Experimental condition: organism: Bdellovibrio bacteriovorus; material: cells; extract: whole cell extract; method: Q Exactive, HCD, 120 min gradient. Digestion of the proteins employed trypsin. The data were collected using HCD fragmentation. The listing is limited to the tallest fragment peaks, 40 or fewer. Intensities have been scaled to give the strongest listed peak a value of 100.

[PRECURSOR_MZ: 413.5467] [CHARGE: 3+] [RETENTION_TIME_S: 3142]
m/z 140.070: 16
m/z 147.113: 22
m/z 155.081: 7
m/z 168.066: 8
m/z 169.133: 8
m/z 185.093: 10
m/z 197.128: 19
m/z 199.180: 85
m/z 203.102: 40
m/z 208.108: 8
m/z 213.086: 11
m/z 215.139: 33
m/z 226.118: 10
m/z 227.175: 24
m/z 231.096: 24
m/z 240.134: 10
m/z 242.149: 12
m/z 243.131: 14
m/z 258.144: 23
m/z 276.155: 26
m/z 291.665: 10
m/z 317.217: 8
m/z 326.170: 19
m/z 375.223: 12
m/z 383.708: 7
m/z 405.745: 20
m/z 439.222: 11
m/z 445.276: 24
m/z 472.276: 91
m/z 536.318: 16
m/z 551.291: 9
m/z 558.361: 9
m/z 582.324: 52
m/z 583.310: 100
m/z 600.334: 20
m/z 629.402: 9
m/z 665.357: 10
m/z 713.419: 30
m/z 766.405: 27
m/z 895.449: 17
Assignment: TELETEFNKK
Assignment confidence: firm
Alternative assignments: none in contention
Modifications: none | Calculated monoisotopic mass: 1237.6190 Da | Bonds covered: 6 of 9 | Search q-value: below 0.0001 | Measured neutral mass: 1237.618 Da | Order not shown by the fragments: T1-E2, F7-K9
Explained peaks: 147.113 [y(1)]; 536.318 [y(4)]; 665.357 [y(5)]; 766.405 [y(6)]; 383.708 [y(6)++]; 895.449 [y(7)]; 231.096 [b(2)]; 439.222 [y(7)-H2O++]; 213.086 [b(2)-H2O]; 326.170 [b(3)-H2O]; 203.102 [a(2)]
Probably mixed in: LLQPVEK, 2+, precursor 413.75. Ions: 227.175 [b(2)]; 276.155 [y(2)]; 375.223 [y(3)]; 472.276 [y(4)]; 600.334 [y(5)]; 713.419 [y(6)]